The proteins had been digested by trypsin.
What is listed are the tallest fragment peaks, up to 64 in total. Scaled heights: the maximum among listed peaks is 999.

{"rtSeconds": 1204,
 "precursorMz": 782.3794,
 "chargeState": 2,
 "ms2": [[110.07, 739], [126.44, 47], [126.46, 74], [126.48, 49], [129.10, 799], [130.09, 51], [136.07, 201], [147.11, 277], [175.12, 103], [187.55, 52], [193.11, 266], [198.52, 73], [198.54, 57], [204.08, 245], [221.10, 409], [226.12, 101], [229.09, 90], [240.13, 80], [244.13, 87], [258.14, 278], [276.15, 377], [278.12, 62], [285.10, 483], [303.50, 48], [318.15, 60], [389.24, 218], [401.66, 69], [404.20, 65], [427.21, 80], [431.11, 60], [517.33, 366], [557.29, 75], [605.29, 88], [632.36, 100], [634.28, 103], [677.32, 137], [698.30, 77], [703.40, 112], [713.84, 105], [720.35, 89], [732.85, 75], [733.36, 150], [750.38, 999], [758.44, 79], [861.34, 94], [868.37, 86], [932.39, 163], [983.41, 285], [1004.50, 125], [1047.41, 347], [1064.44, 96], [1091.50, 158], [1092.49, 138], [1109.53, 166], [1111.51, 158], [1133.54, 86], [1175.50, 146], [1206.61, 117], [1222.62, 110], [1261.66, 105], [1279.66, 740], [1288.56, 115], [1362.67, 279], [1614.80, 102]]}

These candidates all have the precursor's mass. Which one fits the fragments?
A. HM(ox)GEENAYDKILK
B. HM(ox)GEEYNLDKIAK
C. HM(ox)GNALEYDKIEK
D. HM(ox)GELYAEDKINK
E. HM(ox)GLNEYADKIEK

HM(ox)GLNEYADKIEK, choice E. Matched fragment ions of the b and y series: 5 for A, 5 for B, 12 for C, 5 for D and 16 for E.

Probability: 99%
Peak labels:
  110.07 H immonium
  129.10 y1-H2O
  130.09 y1-NH3
  136.07 Y immonium
  147.11 y1
  221.10 b2-CH4SO
  244.13 internal-DK
  258.14 y2-H2O
  276.15 y2
  278.12 b3-CH4SO
  285.10 b2
  318.15 internal-M(ox)GL
  389.24 y3
  517.33 y4
  632.36 y5
  698.30 b6
  703.40 y6
  713.84 y12++
  750.38 p-CH4SO++
  861.34 b7
  932.39 b8
  983.41 b9-CH4SO
  1047.41 b9
  1109.53 y9
  1111.51 b10-CH4SO
  1175.50 b10
  1222.62 y10
  1261.66 y11-H2O
  1279.66 y11
  1362.67 y12-CH4SO